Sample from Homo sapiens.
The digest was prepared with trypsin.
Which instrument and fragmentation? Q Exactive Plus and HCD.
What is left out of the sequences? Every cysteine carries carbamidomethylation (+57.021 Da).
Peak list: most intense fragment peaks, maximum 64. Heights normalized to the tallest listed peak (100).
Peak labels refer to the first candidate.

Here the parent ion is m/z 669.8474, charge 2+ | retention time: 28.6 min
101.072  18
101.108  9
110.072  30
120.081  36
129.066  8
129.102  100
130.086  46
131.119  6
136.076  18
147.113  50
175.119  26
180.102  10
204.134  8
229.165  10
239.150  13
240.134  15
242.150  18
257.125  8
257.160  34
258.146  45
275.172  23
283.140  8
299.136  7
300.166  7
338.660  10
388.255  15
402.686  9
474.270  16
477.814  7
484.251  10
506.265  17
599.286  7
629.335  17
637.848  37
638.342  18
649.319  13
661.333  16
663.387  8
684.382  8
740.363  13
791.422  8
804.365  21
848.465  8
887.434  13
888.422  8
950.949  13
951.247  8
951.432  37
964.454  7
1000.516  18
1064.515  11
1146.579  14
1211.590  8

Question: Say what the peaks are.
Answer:
147.11: y1+
275.17: y2+
388.26: y3+
663.39: y5+
300.17: b3+
338.66: b6++
804.37: b7+
402.69: b7++
951.43: b8+
1064.52: b9+
129.10: y1-H2O+
130.09: y1-NH3+
257.16: y2-H2O+
258.15: y2-NH3+
283.14: b3-NH3+
484.25: b5-CH4SO+
740.36: b7-CH4SO+
887.43: b8-CH4SO+
1000.52: b9-CH4SO+
101.11: a1+
637.85: parent-CH4SO++
661.33: parent-NH3++
101.07: Q immonium
120.08: F immonium

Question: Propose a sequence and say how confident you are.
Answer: KGNTM[+15.9949]QQFLQK (99%)

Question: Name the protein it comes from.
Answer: Protein FAM50A (FAM50A, Q14320), residues 219 to 229.